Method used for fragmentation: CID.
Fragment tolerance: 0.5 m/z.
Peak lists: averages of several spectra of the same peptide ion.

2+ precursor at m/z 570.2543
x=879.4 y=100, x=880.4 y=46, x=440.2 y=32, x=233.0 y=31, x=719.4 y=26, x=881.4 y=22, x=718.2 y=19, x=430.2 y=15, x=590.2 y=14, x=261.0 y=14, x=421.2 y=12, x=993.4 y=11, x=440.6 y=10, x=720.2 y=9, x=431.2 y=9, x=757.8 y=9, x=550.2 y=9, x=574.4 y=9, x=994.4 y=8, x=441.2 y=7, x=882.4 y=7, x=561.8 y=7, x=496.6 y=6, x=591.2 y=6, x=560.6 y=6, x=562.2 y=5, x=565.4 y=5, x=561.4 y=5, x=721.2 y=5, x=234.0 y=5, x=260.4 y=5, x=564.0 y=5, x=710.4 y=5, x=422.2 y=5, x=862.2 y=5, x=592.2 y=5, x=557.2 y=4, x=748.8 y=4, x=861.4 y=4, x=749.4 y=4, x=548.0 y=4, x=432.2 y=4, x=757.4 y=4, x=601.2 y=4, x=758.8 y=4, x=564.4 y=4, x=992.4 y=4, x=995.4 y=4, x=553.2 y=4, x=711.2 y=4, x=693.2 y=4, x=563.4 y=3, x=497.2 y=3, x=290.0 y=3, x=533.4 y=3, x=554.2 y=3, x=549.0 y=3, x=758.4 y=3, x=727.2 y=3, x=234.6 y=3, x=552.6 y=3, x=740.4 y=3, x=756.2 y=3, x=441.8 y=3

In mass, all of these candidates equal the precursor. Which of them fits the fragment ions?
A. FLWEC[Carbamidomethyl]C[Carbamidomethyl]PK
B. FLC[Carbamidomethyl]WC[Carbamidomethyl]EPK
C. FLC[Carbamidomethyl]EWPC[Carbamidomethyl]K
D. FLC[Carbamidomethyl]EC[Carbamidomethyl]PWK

D. A count of matched b and y ions gives 8 for A, 9 for B, 10 for C and 12 for D.

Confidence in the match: firm, 99%
Ions assigned: 879.4 (y6), 880.4 (y6 13C), 440.2 (y6²⁺), 233.0 (a2), 719.4 (y5), 430.2 (y3), 590.2 (y4), 261.0 (b2), 421.2 (b3), 993.4 (b7), 550.2 (b4), 994.4 (b7 13C), 591.2 (y4 13C), 710.4 (b5), 861.4 (y6-H2O), 992.4 (y7)